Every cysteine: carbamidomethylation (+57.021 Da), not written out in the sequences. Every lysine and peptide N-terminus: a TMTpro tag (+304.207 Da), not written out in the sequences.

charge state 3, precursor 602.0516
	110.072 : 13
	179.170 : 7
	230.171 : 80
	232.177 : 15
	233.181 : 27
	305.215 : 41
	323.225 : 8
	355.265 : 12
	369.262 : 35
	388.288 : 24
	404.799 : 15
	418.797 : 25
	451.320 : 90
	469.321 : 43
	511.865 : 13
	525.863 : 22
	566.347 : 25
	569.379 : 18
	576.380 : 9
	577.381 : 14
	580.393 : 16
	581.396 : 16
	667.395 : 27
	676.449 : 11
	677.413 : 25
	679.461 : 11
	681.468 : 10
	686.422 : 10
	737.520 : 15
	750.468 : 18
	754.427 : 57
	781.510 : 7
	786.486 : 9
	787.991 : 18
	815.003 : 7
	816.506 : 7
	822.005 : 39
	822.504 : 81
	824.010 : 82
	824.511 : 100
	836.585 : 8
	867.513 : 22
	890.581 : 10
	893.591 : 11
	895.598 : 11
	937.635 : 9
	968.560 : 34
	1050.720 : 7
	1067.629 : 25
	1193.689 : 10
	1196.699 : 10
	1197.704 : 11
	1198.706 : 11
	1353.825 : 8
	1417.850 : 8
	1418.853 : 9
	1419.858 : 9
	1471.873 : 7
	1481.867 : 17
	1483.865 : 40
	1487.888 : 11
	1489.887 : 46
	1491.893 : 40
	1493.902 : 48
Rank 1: KVTLSTDK
How sure: high, 99%
Other possibilities: none in contention
Modifications: only the fixed ones; Formula: C62[13C]21H145N13[15N]6O23; Monoisotopic mass: 1803.1287 Da; Precursor error: +2.3 ppm; Explained intensity: 35%; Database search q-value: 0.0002; Protein's organism: Homo sapiens; Observed mass: 1803.133 Da
Peak annotations: cleaved tag at 305.215, b1^2 at 369.262, b2^2 at 418.797, y1 at 451.320, b3^2 at 469.321, b4^2 at 525.863, y2 at 566.347, b5^2 at 569.379, y3 at 667.395, b7^2 at 677.413, b1 at 737.520, y4 at 754.427, b2 at 836.585, y5 at 867.513, b3 at 937.635, y6 at 968.560, b4 at 1050.720, y7 at 1067.629, b7 at 1353.825

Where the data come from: Recorded for this sample: organism: Homo sapiens; influenza A virus; strain: A549; material: cells; fraction: F13. Digestion enzyme: trypsin. The fragmentation method was HCD.